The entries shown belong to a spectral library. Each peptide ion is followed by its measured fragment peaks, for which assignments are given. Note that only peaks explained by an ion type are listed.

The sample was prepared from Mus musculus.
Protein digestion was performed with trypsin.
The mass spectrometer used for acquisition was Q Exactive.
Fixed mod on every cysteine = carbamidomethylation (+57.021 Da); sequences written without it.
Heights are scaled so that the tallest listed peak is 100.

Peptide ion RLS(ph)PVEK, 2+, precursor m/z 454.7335
129.102 85 y1-18
129.112 3 a1
130.086 63 y1-17
147.113 54 y1
169.134 8 internal-PV-28
197.129 7 internal-PV
242.197 3 a2
253.166 3 b2-17
258.145 65 y2-18
270.192 51 b2
276.155 35 y2
326.171 5 internal-PVE
339.214 100 b3-98
375.223 6 y3
405.746 51 precursor-98^2+
420.163 2 b3-17
436.266 9 b4-98
437.191 3 b3
472.277 28 y4
535.336 45 b5-98
541.298 3 y5-98
605.315 26 a5
633.311 19 b5
664.377 52 b6-98
762.354 7 b6
ID confidence: 99%

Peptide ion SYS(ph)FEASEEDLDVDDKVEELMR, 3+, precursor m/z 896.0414
120.081 22 F immonium
136.075 28 Y immonium
175.119 28 y1
199.071 7 internal-SE-18
217.080 7 internal-SE
223.108 100 a2
251.102 30 b2
306.158 7 y2
320.124 49 b3-98
418.098 4 b3
419.244 8 y3
443.215 4 internal-DLDV
461.152 5 internal-SEED
467.192 9 b4-98
548.286 15 y4
596.238 16 b5-98
667.281 4 b6-98
677.326 33 y5
776.395 25 y6
904.493 20 y7
996.959 8 y17^2+
1019.525 25 y8
1134.549 37 y9
1233.611 22 y10
1348.644 26 y11
1461.703 5 y12
1576.770 16 y13
ID confidence: 95%

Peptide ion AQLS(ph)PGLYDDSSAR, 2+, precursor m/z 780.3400
155.081 8 internal-PG
172.108 3 a2
175.119 20 y1
183.076 42 b2-17
200.103 100 b2
246.157 5 y2
268.167 7 internal-PGL
281.090 2 internal-LS(ph)
313.188 5 b3
333.189 5 y3
382.208 17 b4-98
420.220 55 y4
535.247 38 y5
540.749 9 y10^2+
631.801 12 y12-98^2+
649.367 5 b7-98
650.275 32 y6
813.336 80 y7
926.421 25 y8
983.443 48 y9
1080.495 80 y10
1149.511 23 y11-98
1262.602 42 y12-98
ID confidence: 99%

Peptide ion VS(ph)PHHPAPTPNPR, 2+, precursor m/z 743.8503
175.120 4 y1
235.119 10 internal-PH
272.172 3 y2
372.178 4 internal-PHH
403.208 11 b4-98
540.267 35 b5-98
681.369 6 y6
694.860 14 precursor-98^2+
752.409 4 y7
849.457 100 y8
986.514 15 y9
ID confidence: 99%